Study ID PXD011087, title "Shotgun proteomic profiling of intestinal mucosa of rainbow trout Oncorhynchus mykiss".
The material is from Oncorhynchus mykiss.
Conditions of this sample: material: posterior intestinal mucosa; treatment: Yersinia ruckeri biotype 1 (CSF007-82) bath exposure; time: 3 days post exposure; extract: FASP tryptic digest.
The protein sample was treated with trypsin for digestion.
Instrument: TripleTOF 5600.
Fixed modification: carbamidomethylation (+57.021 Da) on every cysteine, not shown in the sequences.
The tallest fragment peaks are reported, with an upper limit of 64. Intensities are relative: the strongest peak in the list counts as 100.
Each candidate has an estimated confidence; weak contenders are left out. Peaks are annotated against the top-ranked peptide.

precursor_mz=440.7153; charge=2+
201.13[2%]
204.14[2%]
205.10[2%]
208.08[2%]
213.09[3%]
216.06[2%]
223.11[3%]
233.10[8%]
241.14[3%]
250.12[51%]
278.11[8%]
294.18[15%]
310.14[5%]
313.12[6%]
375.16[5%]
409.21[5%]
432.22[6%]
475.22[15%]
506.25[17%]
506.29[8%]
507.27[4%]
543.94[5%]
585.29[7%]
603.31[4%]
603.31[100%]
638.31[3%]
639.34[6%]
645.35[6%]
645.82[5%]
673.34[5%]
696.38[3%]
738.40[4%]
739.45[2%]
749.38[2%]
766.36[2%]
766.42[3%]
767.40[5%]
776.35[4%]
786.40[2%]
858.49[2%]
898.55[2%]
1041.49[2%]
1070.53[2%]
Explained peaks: 294.18 y2 +FK | 409.21 y3 +D | 506.25 y4 +P | 603.31 y5 +P | 278.11 b2 +NY | 375.16 b3 +P | 585.29 y5-H2O | 250.12 a2 | 310.14 internal PPD
Interpretation: NYPPDFK
Assignment confidence: 85%
Other candidates: something else, 15%
Molecular formula: C42H57N9O12; Monoisotopic mass: 879.4127 Da; Precursor mass error: +3.8 ppm; Bond coverage: 4 of 6; Observed mass: 879.416 Da; Stretches of unproven order: N1-Y2, F6-K7